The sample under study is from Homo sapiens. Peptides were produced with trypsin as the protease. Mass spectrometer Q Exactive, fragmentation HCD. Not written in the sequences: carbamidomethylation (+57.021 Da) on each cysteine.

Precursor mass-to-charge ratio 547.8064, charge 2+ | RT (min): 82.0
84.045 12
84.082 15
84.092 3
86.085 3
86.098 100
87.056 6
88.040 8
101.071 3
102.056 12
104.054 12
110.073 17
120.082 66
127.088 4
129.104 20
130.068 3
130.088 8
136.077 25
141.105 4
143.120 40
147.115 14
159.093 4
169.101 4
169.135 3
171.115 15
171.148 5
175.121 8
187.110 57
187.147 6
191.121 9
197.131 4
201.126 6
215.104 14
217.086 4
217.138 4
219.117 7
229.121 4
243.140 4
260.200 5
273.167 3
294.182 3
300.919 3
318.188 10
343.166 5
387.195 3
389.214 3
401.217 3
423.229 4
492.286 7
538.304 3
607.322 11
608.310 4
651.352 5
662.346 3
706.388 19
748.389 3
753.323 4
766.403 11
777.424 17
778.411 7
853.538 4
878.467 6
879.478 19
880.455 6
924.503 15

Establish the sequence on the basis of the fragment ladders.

The neutral mass of the precursor (m/z 547.8064, 2+) is 1093.598 Da.

y ions: C-terminus first, starting mass water plus a proton (19.018):
y1 147.115: +128.097 = K
y2 260.200: +113.085 = L/I
y4 492.286: +232.086 = a gap that may be M + T (this step gives no order)
y5 607.322: +115.036 = D
y6 706.388: +99.066 = V
y7 777.424: +71.036 = A
y8 924.503: +147.079 = F
The whole peptide (MH+) lies 170.10 above the last y ion, matching a gap that may be A + V, or G + L/I (this step gives no order)

b-ion series, N-terminus onward, starting at 1.007 (a proton):
b2 171.115: +170.108 = a gap that may be A + V, or G + L/I (this step gives no order)
b3 318.188: +147.073 = F

Putting the steps together: {170.108}FAVD{232.086}LK. This is not a full sequence. L = Leu or Ile.

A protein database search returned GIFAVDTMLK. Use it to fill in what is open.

GI accounts for the 170.108 gap (calc. 170.106).
TM accounts for the 232.086 gap (calc. 232.088).
Its calculated mass is 1093.584 Da, and the precursor gives 1093.598.

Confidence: confident
Interpreted peaks: 84.082 (imm K-NH3), 86.098 (imm L/I), 88.040 (imm D), 104.054 (imm M), 120.082 (imm F), 129.104 (y1-H2O), 130.088 (y1-NH3), 143.120 (a2), 147.115 (y1), 171.115 (b2), 187.110 (VD-CO internal), 191.121 (FA-CO internal), 215.104 (VD internal), 217.086 (DT internal), 219.117 (FA internal), 260.200 (y2), 318.188 (b3), 389.214 (y7^2+), 492.286 (y4), 607.322 (y5), 706.388 (y6), 777.424 (y7), 924.503 (y8)